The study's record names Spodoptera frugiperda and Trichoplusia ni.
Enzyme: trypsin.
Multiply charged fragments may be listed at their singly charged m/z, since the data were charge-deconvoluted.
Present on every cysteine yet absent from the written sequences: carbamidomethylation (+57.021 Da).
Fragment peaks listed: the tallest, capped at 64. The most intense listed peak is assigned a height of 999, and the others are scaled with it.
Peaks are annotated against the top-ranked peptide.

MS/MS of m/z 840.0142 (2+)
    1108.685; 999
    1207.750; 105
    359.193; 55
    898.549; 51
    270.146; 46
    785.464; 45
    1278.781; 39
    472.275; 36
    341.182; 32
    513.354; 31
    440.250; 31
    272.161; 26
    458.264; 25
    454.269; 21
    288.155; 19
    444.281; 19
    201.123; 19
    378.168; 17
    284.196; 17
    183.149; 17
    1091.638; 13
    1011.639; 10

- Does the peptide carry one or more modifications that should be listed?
  None to report.

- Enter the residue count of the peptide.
  16 residues long.

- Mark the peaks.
  1108.685,y10
1207.750,y11
359.193,internal-SSLA
898.549,y8
270.146,b3-H2O
785.464,y7
1278.781,y12
472.275,b5
272.161,internal-SLA
454.269,b5-H2O
288.155,b3
444.281,a5
201.123,b2
284.196,internal-LAV
1091.638,y10-NH3
1011.639,y9

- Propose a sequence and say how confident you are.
  LSSLAVPIIGNVNILR
Match confidence: 0.99
Other possibilities: none found

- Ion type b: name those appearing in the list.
  b2, b3 and b5.

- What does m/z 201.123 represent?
  Ion: b2. m/z: 201.123. Corresponds to the first 2 residues (LS), charge 1+.

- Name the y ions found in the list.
  y7, y8, y9, y10, y11 and y12.